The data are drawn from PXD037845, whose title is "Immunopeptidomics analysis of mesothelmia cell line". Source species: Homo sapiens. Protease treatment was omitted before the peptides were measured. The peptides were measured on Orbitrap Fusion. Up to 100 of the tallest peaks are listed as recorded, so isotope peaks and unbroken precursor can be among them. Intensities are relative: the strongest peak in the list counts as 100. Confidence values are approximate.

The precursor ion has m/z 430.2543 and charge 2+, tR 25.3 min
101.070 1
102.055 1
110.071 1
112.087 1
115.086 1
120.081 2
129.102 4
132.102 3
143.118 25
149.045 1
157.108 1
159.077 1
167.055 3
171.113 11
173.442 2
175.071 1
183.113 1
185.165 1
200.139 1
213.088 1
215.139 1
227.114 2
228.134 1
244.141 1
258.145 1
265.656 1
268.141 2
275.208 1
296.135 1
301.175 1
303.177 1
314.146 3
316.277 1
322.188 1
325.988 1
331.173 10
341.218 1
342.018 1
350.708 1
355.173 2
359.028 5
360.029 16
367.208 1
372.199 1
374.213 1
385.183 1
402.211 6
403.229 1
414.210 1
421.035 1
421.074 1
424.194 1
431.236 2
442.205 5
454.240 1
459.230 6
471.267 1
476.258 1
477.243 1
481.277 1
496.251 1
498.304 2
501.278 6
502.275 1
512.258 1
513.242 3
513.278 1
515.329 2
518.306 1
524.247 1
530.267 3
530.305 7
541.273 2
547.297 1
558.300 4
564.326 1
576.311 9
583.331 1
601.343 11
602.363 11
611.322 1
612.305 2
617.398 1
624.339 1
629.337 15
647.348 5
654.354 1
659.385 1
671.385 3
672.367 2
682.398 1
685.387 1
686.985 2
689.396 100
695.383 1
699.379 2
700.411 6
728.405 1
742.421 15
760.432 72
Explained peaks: 689.396 y6, 760.432 y7, 143.118 a2, 742.421 y7-H2O, 629.337 b6, 601.343 a6, 602.363 y5, 171.113 b2, 331.173 SSR internal, 501.278 b5, 700.411 a7, 459.230 SSRQ internal, 402.211 ASSR internal, 132.102 y1, 671.385 y6-H2O, 672.367 y6-NH3, 612.305 b6-NH3, 515.329 y4, 498.304 y4-NH3, 112.087 immonium R-NH3, 341.218 y3-H2O, 244.141 SR internal, 728.405 b7, 228.134 QV internal, 159.077 AS internal, 175.071 SS internal, 101.070 immonium Q, 471.267 SRQV internal, 372.199 SRQ internal, 258.145 b3, 200.139 QV-CO internal, 611.322 b6-H2O
Rank 1: VASSRQVL, high, 99%
Formula: C36H66N12O12 | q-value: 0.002 | Protein match: Inner nuclear membrane protein Man1 (LEMD3, Q9Y2U8) | Position in protein: 269-276 | Protein's organism: Homo sapiens | Observed mass: 858.494 Da | Residues whose order the peaks leave open: none